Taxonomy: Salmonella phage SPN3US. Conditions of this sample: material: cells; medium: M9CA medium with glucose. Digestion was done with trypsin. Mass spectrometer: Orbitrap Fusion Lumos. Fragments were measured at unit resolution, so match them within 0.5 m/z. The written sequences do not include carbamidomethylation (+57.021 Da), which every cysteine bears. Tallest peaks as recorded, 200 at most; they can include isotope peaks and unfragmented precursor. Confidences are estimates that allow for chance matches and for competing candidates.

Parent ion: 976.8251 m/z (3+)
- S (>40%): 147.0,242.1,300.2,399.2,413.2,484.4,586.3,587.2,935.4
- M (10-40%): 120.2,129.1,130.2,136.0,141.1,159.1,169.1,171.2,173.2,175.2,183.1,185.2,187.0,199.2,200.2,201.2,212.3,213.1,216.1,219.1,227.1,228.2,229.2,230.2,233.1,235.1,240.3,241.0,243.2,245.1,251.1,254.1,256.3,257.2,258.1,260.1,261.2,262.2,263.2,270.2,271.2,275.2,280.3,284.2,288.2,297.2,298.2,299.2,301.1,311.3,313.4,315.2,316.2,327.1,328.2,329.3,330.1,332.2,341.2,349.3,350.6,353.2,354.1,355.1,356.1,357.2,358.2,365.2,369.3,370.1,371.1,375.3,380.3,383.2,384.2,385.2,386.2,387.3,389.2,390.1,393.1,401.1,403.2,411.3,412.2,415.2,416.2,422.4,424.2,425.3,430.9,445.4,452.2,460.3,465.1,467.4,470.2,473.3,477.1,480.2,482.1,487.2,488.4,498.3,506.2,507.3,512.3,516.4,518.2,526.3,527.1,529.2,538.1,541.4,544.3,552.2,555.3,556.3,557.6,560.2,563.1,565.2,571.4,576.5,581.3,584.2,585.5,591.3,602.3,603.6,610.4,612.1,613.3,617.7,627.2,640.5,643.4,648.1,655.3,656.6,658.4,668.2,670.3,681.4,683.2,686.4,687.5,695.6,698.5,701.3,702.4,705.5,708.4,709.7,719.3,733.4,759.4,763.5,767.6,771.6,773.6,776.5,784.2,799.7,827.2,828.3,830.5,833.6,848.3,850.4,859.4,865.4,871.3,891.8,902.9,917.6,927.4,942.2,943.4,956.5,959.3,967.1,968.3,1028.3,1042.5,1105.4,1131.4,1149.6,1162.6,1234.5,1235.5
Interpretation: LADLVVTDDIAAQLQQEGISM[+15.9949]DPNDLK
Chance of being right: 90%
Alternative assignments: n/a
Modifications: oxidation on M21
Chemical formula: C124H206N32O47S
Share of listed intensity explained: 12%
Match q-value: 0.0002
Organism: Salmonella phage
Neutral mass: 2927.453 Da
Residues the ladder does not order: L1-A2, V6-Q16, G18-I19, S20-M21, P23-N24
Fragment ions: 129.1 = y1-H2O, 147.0 = y1, 185.2 = b2, 242.1 = y2-H2O, 260.1 = y2, 300.2 = b3, 375.3 = y3, 413.2 = b4, 512.3 = b5, 586.3 = y5, 701.3 = y6, 935.4 = y8, 1105.4 = y10, 1234.5 = y11